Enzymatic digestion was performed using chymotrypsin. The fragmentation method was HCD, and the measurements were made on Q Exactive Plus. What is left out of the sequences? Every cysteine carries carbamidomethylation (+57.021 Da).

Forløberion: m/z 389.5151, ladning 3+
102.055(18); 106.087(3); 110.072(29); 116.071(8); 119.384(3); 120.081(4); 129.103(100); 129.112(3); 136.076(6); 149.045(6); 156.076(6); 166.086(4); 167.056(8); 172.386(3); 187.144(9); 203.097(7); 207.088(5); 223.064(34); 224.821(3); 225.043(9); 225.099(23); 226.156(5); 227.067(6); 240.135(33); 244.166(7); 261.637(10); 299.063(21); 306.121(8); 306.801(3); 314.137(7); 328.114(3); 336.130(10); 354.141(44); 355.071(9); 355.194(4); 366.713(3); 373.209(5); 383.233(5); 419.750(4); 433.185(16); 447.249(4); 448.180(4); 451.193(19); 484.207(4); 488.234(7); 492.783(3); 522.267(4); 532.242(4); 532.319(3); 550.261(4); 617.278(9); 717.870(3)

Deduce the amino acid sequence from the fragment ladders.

In neutral form, the 3+ precursor at m/z 389.5151 has a mass of 1165.523 Da.

Starting from water plus a proton (19.018), the y series reads from the C-terminus:
y1 116.071: +97.053 = P
y2 244.166: +128.095 = K
y3 373.209: +129.043 = E
y4 488.234: +115.025 = D
y5 617.278: +129.044 = E
MH+ minus the last y ion: 549.25 = a stretch that the mass alone does not identify

b ladder, read from the N-terminal end, beginning with a proton (1.007):
b2 225.099: +224.092 = a gap (could be H + S, in either order)
b3 354.141: +129.042 = E
b4 451.193: +97.052 = P
b5 550.261: +99.068 = V

Partial sequence: (224.092 Da)EPVEDEKP.

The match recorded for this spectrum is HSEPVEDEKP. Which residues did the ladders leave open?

HS accounts for the 224.092 gap (calc. 224.091).
Whole peptide: calculated 1165.525 Da, measured 1165.523.

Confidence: very strong, 99%
Labelled peaks: 102.06 imm E, 110.07 imm H, 116.07 y1, 207.09 b2-H2O, 225.10 b2, 226.16 y2-H2O, 244.17 y2, 314.14 internal SEP, 336.13 b3-H2O, 354.14 b3, 373.21 y3, 433.19 b4-H2O, 451.19 b4, 488.23 y4, 522.27 a5, 550.26 b5, 617.28 y5